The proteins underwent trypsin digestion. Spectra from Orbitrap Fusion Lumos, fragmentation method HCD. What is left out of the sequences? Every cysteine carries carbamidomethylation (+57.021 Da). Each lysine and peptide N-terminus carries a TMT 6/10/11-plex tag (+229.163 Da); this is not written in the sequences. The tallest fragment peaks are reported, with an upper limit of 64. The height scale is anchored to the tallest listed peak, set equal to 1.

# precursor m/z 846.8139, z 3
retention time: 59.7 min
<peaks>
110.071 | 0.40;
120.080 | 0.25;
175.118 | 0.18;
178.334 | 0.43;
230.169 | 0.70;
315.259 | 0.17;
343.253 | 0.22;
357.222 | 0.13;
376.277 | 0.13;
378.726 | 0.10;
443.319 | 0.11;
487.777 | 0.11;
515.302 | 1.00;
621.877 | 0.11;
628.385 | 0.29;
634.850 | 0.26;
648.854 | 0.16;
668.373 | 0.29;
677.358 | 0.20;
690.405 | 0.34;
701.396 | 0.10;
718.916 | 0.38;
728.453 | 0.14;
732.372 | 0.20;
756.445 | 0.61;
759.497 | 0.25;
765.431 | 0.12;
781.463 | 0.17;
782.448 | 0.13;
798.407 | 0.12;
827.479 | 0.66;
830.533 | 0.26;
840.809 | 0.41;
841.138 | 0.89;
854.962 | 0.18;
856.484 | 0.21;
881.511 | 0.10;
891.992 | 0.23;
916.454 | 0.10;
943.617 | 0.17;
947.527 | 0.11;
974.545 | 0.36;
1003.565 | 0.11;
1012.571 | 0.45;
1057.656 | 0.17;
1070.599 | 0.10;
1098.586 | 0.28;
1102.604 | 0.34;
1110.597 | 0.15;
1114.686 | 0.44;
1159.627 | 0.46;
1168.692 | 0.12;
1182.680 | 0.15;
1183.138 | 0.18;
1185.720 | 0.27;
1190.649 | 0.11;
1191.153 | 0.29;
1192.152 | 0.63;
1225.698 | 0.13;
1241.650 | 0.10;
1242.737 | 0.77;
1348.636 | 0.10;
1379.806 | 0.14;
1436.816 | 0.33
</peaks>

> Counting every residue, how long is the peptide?
The peptide has 21 residues.

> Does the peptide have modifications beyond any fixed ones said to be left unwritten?
Nope.

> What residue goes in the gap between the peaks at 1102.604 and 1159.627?
The gap comes to 57.023. The residue that fits is glycine (G), residue mass 57.021.

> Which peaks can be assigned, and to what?
110.071 -> imm. H; 120.080 -> imm. F; 175.118 -> y1+; 230.169 -> tag ion; 315.259 -> a1+; 343.253 -> b1+; 515.302 -> b3+; 621.877 -> y11++; 628.385 -> b4+; 648.854 -> b10++; 677.358 -> b11++; 690.405 -> y12++; 718.916 -> y13++; 728.453 -> a5+; 732.372 -> b13-H2O++; 756.445 -> b5+; 759.497 -> y5+; 798.407 -> b14++; 827.479 -> b6+; 830.533 -> y6+; 840.809 -> prec-H2O+++; 841.138 -> prec-NH3+++; 854.962 -> b15++; 856.484 -> y15++; 891.992 -> y16++; 943.617 -> y7+; 947.527 -> y17-NH3++; 974.545 -> b7+; 1012.571 -> y18++; 1057.656 -> y8+; 1098.586 -> y20++; 1102.604 -> b8+; 1114.686 -> y9+; 1159.627 -> b9+; 1168.692 -> y10-NH3+; 1185.720 -> y10+; 1225.698 -> y11-NH3+; 1242.737 -> y11+; 1379.806 -> y12+; 1436.816 -> y13+

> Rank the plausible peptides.
1. IGDLQAFQGHGAGNLAGLKGR (very high, 99%)

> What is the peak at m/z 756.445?
At m/z 756.445: b5+, corresponding to the first 5 residues (IGDLQ), charge 1+.

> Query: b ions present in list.
b1, b3, b4, b5, b6, b7, b8, b9, b10, b11, b14 and b15.

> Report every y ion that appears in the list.
y1, y5, y6, y7, y8, y9, y10, y11, y12, y13, y15, y16, y18 and y20.

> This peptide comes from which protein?
Amino acid transporter heavy chain SLC3A2 (SLC3A2, P08195), residues 227 to 247.